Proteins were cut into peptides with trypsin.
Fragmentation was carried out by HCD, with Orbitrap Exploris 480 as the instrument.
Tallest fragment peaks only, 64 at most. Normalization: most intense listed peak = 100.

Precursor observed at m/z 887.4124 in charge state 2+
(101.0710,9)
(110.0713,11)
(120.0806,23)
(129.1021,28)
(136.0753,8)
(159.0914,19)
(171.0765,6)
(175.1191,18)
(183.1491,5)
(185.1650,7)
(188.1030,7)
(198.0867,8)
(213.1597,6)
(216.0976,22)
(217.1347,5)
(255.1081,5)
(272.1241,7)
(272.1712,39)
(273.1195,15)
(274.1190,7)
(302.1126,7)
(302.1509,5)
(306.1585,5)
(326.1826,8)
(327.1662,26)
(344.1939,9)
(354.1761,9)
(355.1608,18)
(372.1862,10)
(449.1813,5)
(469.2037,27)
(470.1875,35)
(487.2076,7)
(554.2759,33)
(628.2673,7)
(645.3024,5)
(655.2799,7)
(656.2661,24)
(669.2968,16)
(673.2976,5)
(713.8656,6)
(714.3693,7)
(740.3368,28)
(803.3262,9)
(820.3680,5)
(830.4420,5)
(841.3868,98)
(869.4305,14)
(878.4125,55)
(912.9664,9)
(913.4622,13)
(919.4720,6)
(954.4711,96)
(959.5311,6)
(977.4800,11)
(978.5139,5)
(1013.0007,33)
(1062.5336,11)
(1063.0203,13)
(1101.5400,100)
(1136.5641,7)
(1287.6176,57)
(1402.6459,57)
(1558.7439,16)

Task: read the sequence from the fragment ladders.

The precursor appears at m/z 887.4124 with charge 2+; its neutral mass is 1772.810 Da.

y ladder (C-terminus first), start = water + proton (19.018):
y1 175.1191: +156.1013 = R
y2 306.1585: +131.0394 = M
y4 554.2759: +248.1174 = a gap, perhaps F + T
y5 669.2968: +115.0209 = D
y6 740.3368: +71.0400 = A
y7 841.3868: +101.0500 = T
y8 954.4711: +113.0843 = L/I
y9 1101.5400: +147.0689 = F
y10 1287.6176: +186.0776 = W
y11 1402.6459: +115.0283 = D
y(n) 1558.7439: +156.0980 = a gap, perhaps R, or G + V
Subtracting the last y ion from MH+: 215.07 = a gap, perhaps N + T, or Q + S

The b-ion series, read from the N-terminus, with a start of 1.007 (one proton):
b2 216.0976: +215.0903 = a gap, perhaps N + T, or Q + S
b3 273.1195: +57.0219 = G
b4 372.1862: +99.0667 = V
b6 673.2976: +301.1114 = a gap, perhaps D + W
b7 820.3680: +147.0704 = F

Combined: [gap 215.0903]GVDWFLTAD[gap 248.1174]MR. These steps give only the mass of each gap. L = Leu or Ile.

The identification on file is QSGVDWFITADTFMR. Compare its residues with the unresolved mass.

Gap 215.0903 -> QS (215.091)
Gap 248.1174 -> TF (248.116)
The peptide's calculated mass is 1772.819 Da.

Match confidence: fairly confident, 90%
Labelled peaks:
a_1 101.07
immonium F 120.08
immonium W 159.09
y_1 175.12
a_2 188.10
b_2-H2O 198.09
b_2 216.10
b_3-H2O 255.11
internal-GVD 272.12
b_3 273.12
internal-DW-CO 274.12
internal-DW 302.11
y_2 306.16
a_4 344.19
b_4-H2O 354.18
b_4-NH3 355.16
b_4 372.19
internal-DWF 449.18
b_5-H2O 469.20
b_5-NH3 470.19
y_4 554.28
a_6 645.30
b_6-H2O 655.28
b_6-NH3 656.27
y_5 669.30
b_6 673.30
y_6 740.34
b_7 820.37
y_7 841.39
prec-H2O²⁺ 878.41
y_8 954.47
y_9 1101.54
y_10 1287.62
y_11 1402.65
y_13 1558.74